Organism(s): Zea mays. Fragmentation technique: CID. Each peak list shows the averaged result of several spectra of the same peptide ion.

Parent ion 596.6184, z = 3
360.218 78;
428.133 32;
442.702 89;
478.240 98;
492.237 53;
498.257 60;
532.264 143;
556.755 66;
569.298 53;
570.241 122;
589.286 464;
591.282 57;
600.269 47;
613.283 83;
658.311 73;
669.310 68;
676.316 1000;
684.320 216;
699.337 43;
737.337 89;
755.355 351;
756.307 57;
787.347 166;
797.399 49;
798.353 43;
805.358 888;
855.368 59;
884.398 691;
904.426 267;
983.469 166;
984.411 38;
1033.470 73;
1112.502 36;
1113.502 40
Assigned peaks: 360.218 y_4 | 532.264 y_6 +GD | 589.286 y_7 +G | 676.316 y_8 +S | 805.358 y_9 +E | 904.426 y_10 +V | 1033.470 y_11 +E | 737.337 y_17 2+ | 613.283 b_7 | 684.320 b_8 +A | 755.355 b_9 +A | 884.398 b_10 +E | 442.702 b_10 2+ | 983.469 b_11 +V | 492.237 b_11 2+ | 1112.502 b_12 +E | 556.755 b_12 2+ | 600.269 b_13 2+ +S | 658.311 y_8-H2O | 787.347 y_9-H2O | 1113.502 b_12 isotope
Proposed peptide: GEKPGSGAAEVESGGDVGGK
Assignment confidence: 99%
Competing matches: none
Modified residues: none
Chemical formula: C72H118N22O31
Monoisotopic mass: 1786.8333 Da